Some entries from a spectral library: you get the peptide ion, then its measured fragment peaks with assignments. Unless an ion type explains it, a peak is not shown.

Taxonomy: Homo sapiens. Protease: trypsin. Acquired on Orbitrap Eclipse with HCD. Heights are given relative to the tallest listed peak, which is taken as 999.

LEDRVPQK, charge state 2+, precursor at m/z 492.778
{871.4633, 182} "y7"
{854.4374, 130} "y7-NH3"
{838.4431, 261} "b7"
{742.4229, 180} "y6"
{725.3912, 127} "y6-NH3"
{613.3305, 341} "b5"
{585.3349, 192} "a5"
{514.2635, 498} "b4"
{401.1780, 145} "internal EDR"
{372.2214, 198} "y3"
{371.7148, 217} "y6²⁺"
{355.1974, 77} "y3-NH3"
{258.1443, 161} "y2-NH3"
{243.1346, 130} "b2"
{215.1388, 309} "a2"
{147.1123, 579} "y1"
{130.0857, 520} "y1-NH3"
{129.1017, 837} "y1-H2O"
{112.0864, 96} "Imm-R-NH3"
{102.0545, 178} "Imm-E"
{86.0960, 773} "Imm-L/I"
{84.0804, 999} "Imm-K-NH3"
{84.0440, 309} "Imm-E-H2O"
Confidence in the match: 0.99

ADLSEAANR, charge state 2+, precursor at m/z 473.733
{875.4189, 32} "y8"
{760.3942, 237} "y7"
{647.3105, 999} "y6"
{629.3009, 65} "y6-H2O"
{587.2698, 42} "b6"
{560.2789, 513} "y5"
{542.2679, 43} "y5-H2O"
{516.2309, 52} "b5"
{498.2203, 51} "b5-H2O"
{464.7291, 155} "precursor-H2O²⁺"
{431.2365, 526} "y4"
{414.2107, 34} "y4-NH3"
{387.1881, 90} "b4"
{380.7017, 213} "y7²⁺"
{371.6968, 32} "y7-H2O²⁺"
{369.1775, 80} "b4-H2O"
{360.1993, 208} "y3"
{343.1719, 44} "y3-NH3"
{300.1557, 152} "b3"
{289.1622, 83} "y2"
{288.1191, 75} "internal SEA"
{272.1349, 94} "y2-NH3"
{270.1086, 26} "internal SEA-H2O"
{229.1192, 33} "internal DL"
{217.0820, 91} "internal SE"
{201.1234, 193} "internal LS"
{199.0711, 33} "internal SE-H2O"
{189.0869, 44} "internal SE-CO"
{187.0713, 209} "b2"
{183.1129, 53} "internal LS-H2O"
{175.1189, 187} "y1"
{173.1284, 50} "internal LS-CO"
{159.0764, 157} "a2"
{158.0924, 49} "y1-NH3"
{102.0550, 42} "Imm-E"
{88.0393, 28} "Imm-D"
{86.0964, 826} "Imm-L/I"
{84.0443, 58} "Imm-E-H2O"
Confidence in the match: 0.99

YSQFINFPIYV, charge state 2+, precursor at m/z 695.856
{1273.6154, 41} "b10"
{1110.5596, 329} "b9"
{1093.5397, 61} "b9-NH3"
{997.4741, 38} "b8"
{900.4247, 300} "b7"
{883.4048, 98} "b7-NH3"
{882.4108, 41} "b7-H2O"
{752.3978, 211} "y6"
{735.3503, 34} "b6-H2O"
{687.3464, 75} "precursor-NH3²⁺"
{638.3539, 219} "y5"
{622.2871, 28} "b5-NH3"
{621.3046, 31} "b5-H2O"
{526.2291, 127} "b4"
{522.2739, 31} "internal FINF"
{498.2339, 40} "a4"
{491.2868, 347} "y4"
{379.1608, 62} "b3"
{375.2054, 48} "internal FIN"
{374.2089, 73} "internal PIY"
{363.1671, 50} "internal SQF"
{361.1511, 77} "b3-H2O"
{359.1709, 37} "internal NFP"
{281.1494, 652} "y2"
{262.1183, 45} "internal NF"
{261.1596, 32} "internal FI"
{251.1030, 30} "b2"
{245.1282, 34} "internal FP"
{234.1237, 52} "internal NF-CO"
{233.1646, 35} "internal FI-CO"
{228.1338, 40} "internal IN"
{216.0977, 60} "internal SQ"
{211.1438, 113} "internal PI"
{183.1489, 162} "internal PI-CO"
{136.0754, 999} "Imm-Y"
{120.0805, 260} "Imm-F"
{118.0860, 41} "y1"
{101.0706, 78} "Imm-Q"
Confidence in the match: 0.99

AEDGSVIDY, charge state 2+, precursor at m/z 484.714
{787.3601, 346} "b8"
{672.3293, 204} "b7"
{654.3196, 101} "b7-H2O"
{644.3326, 58} "a7"
{559.2427, 189} "b6"
{541.2328, 211} "b6-H2O"
{460.1736, 77} "b5"
{442.1566, 58} "b5-H2O"
{410.1947, 91} "y3"
{297.1100, 826} "y2"
{279.0989, 95} "y2-H2O"
{260.0884, 71} "internal DGS"
{242.0786, 170} "internal DGS-H2O"
{229.1192, 118} "internal ID"
{201.1235, 70} "internal ID-CO"
{201.0873, 165} "b2"
{182.0813, 940} "y1"
{173.0922, 164} "a2"
{136.0756, 747} "Imm-Y"
{102.0546, 176} "Imm-E"
{88.0392, 80} "Imm-D"
{86.0961, 999} "Imm-L/I"
{84.0440, 271} "Imm-E-H2O"
Confidence in the match: 0.98

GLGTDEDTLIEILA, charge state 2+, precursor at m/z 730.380
{1257.6066, 999} "b12"
{1239.5813, 116} "b12-H2O"
{1144.5225, 759} "b11"
{1126.5094, 170} "b11-H2O"
{1015.4810, 492} "b10"
{997.4739, 214} "b10-H2O"
{902.4021, 394} "b9"
{884.3895, 264} "b9-H2O"
{789.3169, 92} "b8"
{771.3083, 147} "b8-H2O"
{721.8603, 133} "precursor-NH3²⁺"
{721.3710, 100} "precursor-H2O²⁺"
{688.2715, 80} "b7"
{558.3429, 97} "y5"
{445.2624, 348} "y4"
{426.1933, 70} "b5-H2O"
{356.2175, 94} "internal LIE"
{316.2210, 128} "y3"
{245.0745, 85} "internal DE"
{243.1323, 177} "internal IE"
{227.1737, 250} "internal LI"
{215.1371, 200} "internal TL"
{203.1374, 919} "y2"
{199.1791, 244} "internal LI-CO"
{197.1271, 103} "internal TL-H2O"
{171.1116, 92} "b2"
{143.1167, 178} "a2"
{102.0541, 106} "Imm-E"
Confidence in the match: 0.99